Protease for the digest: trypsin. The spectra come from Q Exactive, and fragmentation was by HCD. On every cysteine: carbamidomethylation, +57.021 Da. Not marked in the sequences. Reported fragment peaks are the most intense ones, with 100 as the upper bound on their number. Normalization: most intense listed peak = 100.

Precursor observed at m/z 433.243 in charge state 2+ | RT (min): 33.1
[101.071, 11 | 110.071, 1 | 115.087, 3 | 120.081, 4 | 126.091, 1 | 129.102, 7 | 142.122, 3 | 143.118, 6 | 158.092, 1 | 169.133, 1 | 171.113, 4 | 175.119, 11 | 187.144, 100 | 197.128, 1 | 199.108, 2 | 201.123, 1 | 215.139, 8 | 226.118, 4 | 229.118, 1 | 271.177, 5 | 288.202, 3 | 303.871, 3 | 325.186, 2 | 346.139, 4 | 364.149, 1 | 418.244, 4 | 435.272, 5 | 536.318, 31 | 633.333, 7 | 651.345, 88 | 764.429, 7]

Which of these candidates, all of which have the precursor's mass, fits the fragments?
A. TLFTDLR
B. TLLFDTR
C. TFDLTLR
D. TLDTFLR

Final answer: D, TLDTFLR. Ion types: b and y; matched: 5 for A, 4 for B, 4 for C and 7 for D.

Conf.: 0.99
Interpreted peaks: [(120.081, "immonium F"), (158.092, "y1-NH3"), (175.119, "y1"), (187.144, "a2"), (197.128, "b2-H2O"), (201.123, "int(LD-CO)"), (215.139, "b2"), (229.118, "int(LD)"), (271.177, "y2-NH3"), (288.202, "y2"), (346.139, "int(DTF-H2O)"), (364.149, "int(DTF)"), (418.244, "y3-NH3"), (435.272, "y3"), (536.318, "y4"), (633.333, "y5-H2O"), (651.345, "y5"), (764.429, "y6")]